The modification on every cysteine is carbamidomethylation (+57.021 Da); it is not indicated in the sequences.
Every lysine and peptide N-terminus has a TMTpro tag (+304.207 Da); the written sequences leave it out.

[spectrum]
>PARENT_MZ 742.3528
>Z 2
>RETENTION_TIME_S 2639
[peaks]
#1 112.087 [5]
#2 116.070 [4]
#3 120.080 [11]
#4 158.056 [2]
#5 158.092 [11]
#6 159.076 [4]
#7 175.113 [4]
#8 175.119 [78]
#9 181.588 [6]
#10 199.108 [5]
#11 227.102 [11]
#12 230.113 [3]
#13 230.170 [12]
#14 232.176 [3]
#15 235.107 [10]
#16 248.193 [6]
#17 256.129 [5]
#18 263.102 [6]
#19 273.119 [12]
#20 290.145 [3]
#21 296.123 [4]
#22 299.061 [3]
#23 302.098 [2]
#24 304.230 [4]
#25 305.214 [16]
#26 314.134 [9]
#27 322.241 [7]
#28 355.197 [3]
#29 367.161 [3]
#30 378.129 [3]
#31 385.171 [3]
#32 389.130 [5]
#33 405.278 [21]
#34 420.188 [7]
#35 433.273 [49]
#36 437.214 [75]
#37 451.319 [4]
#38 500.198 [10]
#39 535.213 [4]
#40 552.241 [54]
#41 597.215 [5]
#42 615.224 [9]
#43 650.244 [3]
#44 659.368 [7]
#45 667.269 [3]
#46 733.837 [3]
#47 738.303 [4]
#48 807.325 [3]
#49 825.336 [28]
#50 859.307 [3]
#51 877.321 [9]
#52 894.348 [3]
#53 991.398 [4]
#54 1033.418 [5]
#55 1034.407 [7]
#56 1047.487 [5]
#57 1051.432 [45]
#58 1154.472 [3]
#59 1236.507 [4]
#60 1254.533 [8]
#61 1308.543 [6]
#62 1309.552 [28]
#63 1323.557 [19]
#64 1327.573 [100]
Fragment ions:
175.12 y1
437.21 y3
552.24 y4
433.27 b1
1051.43 y9
825.34 y7
405.28 a1
305.21 tag ion
273.12 y2-NH3
227.10 int(PE)
120.08 F immonium
158.09 y1-NH3
500.20 int(PESAD)
235.11 int(DF-CO)
615.22 int(PESADD)
314.13 int(PES)
659.37 b3
420.19 y3-NH3
1034.41 y9-NH3
263.10 int(DF)
1047.49 b7
389.13 int(SADD)
1033.42 y9-H2O
112.09 R-NH3 immonium
199.11 int(PE-CO)
738.30 y6
296.12 int(PES-H2O)
159.08 int(SA)
535.21 y4-NH3
378.13 int(DDF)
667.27 y5
290.15 y2
733.84 prec-NH3++
385.17 int(PESA)
807.33 y7-H2O
650.24 y5-NH3
302.10 int(ADD)
Suggested sequence: QPESADDFDR (confidence 0.99)
Formula: C56[13C]7H95N15[15N]2O24
Backbone bonds with an ion: 8 of 9
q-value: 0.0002
Observed mass: 1482.691 Da

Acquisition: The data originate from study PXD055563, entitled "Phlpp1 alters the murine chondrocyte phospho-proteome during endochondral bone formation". Taxon: Mus musculus. Recorded for this sample: material: chondrocytes; extract: total protein (unenriched); fraction: 04. Protein cleavage by trypsin. The experiment used Orbitrap Fusion Lumos as its mass spectrometer.